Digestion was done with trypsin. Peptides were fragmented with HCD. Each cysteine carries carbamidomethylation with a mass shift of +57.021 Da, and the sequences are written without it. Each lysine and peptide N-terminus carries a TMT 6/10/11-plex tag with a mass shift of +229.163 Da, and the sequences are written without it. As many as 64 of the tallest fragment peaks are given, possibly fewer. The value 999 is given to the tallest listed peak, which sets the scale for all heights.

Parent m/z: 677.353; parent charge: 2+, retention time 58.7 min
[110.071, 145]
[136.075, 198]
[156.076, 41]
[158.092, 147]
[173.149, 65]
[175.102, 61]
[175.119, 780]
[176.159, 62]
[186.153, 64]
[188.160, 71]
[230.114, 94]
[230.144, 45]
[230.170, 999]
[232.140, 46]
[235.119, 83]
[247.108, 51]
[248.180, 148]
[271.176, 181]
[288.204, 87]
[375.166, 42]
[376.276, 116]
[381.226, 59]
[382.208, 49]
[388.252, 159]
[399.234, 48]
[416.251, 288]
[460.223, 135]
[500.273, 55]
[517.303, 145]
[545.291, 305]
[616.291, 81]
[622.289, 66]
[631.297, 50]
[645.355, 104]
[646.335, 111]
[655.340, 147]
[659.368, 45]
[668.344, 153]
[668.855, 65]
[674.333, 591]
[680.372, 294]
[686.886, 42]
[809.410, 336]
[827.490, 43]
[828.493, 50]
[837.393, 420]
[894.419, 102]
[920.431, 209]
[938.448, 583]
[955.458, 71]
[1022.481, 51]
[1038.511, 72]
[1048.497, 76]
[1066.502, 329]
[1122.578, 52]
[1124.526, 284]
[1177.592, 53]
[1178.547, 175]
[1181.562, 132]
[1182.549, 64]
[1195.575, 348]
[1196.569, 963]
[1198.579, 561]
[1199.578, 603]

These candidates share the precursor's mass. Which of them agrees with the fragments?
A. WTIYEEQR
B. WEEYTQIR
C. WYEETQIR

Chosen: B (WEEYTQIR).

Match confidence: 99%
Peak annotations:
cleaved tag 230.170
y1 175.119
b3 674.333
b5 938.448
b4 837.393
y6 809.410
b6 1066.502
b2 545.291
y5 680.372
b1 416.251
b5-18 920.431
imm(Y) 136.075
y2-17 271.176
a1 388.252
precursor-18(2+) 668.344
y1-17 158.092
y4 517.303
a3 646.335
TQ internal 230.114
y2 288.204
b6-18 1048.497
a6 1038.511
y3-17 399.234